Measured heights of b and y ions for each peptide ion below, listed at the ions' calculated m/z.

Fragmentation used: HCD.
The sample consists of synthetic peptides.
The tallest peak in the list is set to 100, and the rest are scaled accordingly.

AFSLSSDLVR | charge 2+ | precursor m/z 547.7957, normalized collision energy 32
1023.547 [1] <y9>
876.479 [100] <y8>
789.446 [29] <y7>
676.362 [91] <y6>
589.330 [33] <y5>
512.277 [1] <y9++>
506.261 [1] <b5>
502.298 [7] <y4>
438.743 [1] <y8++>
419.229 [1] <b4>
395.227 [1] <y7++>
387.271 [15] <y3>
338.685 [1] <y6++>
306.145 [22] <b3>
274.187 [3] <y2>
219.113 [37] <b2>
175.119 [9] <y1>

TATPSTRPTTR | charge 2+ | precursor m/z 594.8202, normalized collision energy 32
1016.548 [15] <y9>
1014.521 [28] <b10>
915.501 [24] <y8>
715.373 [26] <b7>
544.296 [15] <y10++>
508.778 [44] <y9++>
474.267 [48] <y4>
458.254 [54] <y8++>
274.140 [47] <b3>
175.119 [100] <y1>
173.092 [94] <b2>

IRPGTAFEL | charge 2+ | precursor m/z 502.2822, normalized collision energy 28
890.473 [3] <y8>
872.462 [94] <b8>
743.420 [100] <b7>
734.372 [26] <y7>
596.352 [70] <b6>
525.314 [9] <b5>
436.735 [21] <b8++>
424.267 [1] <b4>
408.213 [3] <y3>
372.214 [19] <b7++>
298.679 [4] <b6++>
270.192 [27] <b2>
261.145 [7] <y2>
132.102 [45] <y1>

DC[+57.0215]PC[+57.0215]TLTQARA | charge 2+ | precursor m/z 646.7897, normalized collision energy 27
1017.515 [48] <y9>
920.462 [6] <y8>
760.431 [13] <y7>
659.383 [7] <y6>
589.276 [4] <y10++>
546.299 [9] <y5>
533.148 [1] <b4>
509.261 [100] <y9++>
460.735 [1] <y8++>
445.252 [4] <y4>
373.118 [1] <b3>
317.193 [2] <y3>
276.065 [21] <b2>
246.156 [2] <y2>

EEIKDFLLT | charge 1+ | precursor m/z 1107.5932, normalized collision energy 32
988.535 [43] <b8>
875.451 [67] <b7>
849.508 [6] <y7>
762.367 [73] <b6>
736.424 [17] <y6>
615.298 [100] <b5>
500.271 [9] <b4>
372.177 [17] <b3>
259.092 [85] <b2>

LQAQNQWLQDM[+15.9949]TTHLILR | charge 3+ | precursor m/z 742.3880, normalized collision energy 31
1356.730 [13] <y11>
992.507 [50] <y16++>
892.959 [16] <y14++>
771.909 [36] <y12++>
678.869 [31] <y11++>
651.430 [12] <y5>
622.327 [15] <y10++>
514.371 [15] <y4>
401.287 [10] <y3>
313.187 [32] <b3>
288.203 [13] <y2>
242.150 [100] <b2>
175.119 [55] <y1>